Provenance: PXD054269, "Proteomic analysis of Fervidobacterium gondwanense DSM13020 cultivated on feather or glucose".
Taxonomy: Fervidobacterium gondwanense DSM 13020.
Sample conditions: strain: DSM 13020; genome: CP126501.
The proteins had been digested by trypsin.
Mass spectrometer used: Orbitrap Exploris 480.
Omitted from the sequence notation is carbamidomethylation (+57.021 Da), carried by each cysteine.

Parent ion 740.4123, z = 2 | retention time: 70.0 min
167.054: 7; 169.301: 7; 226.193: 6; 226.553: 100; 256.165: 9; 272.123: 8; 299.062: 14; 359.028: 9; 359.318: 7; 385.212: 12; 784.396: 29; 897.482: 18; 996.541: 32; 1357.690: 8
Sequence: LDVGVVLPTNAEPR
Confidence in the match: probable, 90%
Modified residues: none | Formula: C65H110N18O21 | Calculated monoisotopic mass: 1478.8093 Da | Precursor mass error: +0.5 ppm | Share of listed intensity explained: 40% | Bonds covered: 4 of 13 | Organism: Fervidobacterium gondwanense
Labelled peaks:
784.396: y7+
897.482: y8+
996.541: y9+
385.212: b4+
256.165: internal VGV
272.123: internal DVG